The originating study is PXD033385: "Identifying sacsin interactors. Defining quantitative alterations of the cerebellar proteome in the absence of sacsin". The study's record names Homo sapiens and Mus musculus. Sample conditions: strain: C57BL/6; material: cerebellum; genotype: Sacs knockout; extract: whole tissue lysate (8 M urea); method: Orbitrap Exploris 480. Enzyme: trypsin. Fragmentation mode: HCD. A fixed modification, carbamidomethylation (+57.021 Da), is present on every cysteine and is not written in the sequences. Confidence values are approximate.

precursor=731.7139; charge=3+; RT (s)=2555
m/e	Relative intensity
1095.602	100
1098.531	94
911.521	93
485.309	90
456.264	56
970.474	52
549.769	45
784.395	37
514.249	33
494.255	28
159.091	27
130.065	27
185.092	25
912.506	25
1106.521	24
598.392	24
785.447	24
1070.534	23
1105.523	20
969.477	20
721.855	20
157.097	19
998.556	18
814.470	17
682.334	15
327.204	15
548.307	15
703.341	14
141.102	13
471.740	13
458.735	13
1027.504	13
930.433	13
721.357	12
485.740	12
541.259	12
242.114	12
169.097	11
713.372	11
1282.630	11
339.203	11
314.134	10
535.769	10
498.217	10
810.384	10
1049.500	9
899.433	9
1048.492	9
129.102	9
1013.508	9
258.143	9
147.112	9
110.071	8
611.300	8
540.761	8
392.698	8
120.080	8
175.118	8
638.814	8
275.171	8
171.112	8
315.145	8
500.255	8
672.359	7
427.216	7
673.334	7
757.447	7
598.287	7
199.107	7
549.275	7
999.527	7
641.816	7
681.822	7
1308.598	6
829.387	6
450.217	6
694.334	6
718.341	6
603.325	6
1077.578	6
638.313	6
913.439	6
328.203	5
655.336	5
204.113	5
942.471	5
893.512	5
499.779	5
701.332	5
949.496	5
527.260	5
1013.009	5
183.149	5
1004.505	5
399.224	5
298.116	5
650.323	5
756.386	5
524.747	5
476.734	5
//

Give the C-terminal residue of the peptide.
That is lysine (K).

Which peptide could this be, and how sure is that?
APTQRTEWQPSPTDIPLQK
Probability: 99%

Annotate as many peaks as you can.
[(129.102, "y(1)-H2O+"), (141.102, "a(2)+"), (147.112, "y(1)+"), (157.097, "int. PS-CO"), (159.091, "immonium W"), (169.097, "b(2)+"), (171.112, "int. PT-CO"), (185.092, "int. PS"), (199.107, "int. PT"), (258.143, "y(2)-NH3+"), (275.171, "y(2)+"), (314.134, "int. PTD"), (315.145, "int. WQ"), (339.203, "int. PLQ"), (392.698, "b(7)++"), (399.224, "y(7)-NH3++"), (427.216, "int. PTDI"), (456.264, "y(8)++"), (476.734, "b(8)-H2O++"), (485.309, "y(4)+"), (485.740, "b(8)++"), (498.217, "int. PSPTD"), (499.779, "y(9)++"), (540.761, "b(9)-H2O++"), (541.259, "b(9)-NH3++"), (548.307, "y(10)++"), (549.769, "b(9)++"), (598.392, "y(5)+"), (603.325, "y(11)-H2O++"), (611.300, "int. PSPTDI"), (641.816, "b(11)++"), (681.822, "b(12)-NH3++"), (784.395, "b(7)+"), (814.470, "y(7)+"), (893.512, "y(8)-H2O+"), (911.521, "y(8)+"), (970.474, "b(8)+"), (998.556, "y(9)+"), (1004.505, "y(17)-NH3++"), (1070.534, "a(9)+"), (1095.602, "y(10)+"), (1098.531, "b(9)+"), (1282.630, "b(11)+")]

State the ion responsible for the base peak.
m/z 1095.602, ion y(10)+, the last 10 residues (PSPTDIPLQK), charge 1+.